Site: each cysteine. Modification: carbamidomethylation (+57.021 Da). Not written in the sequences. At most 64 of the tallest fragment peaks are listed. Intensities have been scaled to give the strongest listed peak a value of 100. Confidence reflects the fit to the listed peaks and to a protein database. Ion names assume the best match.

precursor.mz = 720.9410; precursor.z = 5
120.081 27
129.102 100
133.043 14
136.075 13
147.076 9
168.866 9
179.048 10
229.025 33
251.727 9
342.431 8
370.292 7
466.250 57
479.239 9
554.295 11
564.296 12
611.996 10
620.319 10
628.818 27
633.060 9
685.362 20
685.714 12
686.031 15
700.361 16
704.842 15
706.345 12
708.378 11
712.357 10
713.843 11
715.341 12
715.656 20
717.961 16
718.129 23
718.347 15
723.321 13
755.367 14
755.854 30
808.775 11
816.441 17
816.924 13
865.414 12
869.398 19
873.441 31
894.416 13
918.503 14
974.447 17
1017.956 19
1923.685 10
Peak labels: 466.25 y4, 869.40 y7, 755.37 y13^2, 479.24 b8^2, 564.30 b10^2, 628.82 b11^2, 685.36 b12^2, 120.08 imm(F), 133.04 imm(C(cam)), 136.08 imm(Y)
Sequence: KAYHEQLSVAEITNACFEPANQMVKCDPRHG
Reliability: toss-up
Other possibilities: none

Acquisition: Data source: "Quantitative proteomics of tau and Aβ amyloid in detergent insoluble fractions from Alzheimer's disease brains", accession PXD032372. Source species: Homo sapiens. Experimental condition: material: frontal cortex; clinical group: Alzheimer's disease. Cleaved with Lys-N. The mass spectrometer used was Orbitrap Eclipse, with HCD as the fragmentation method.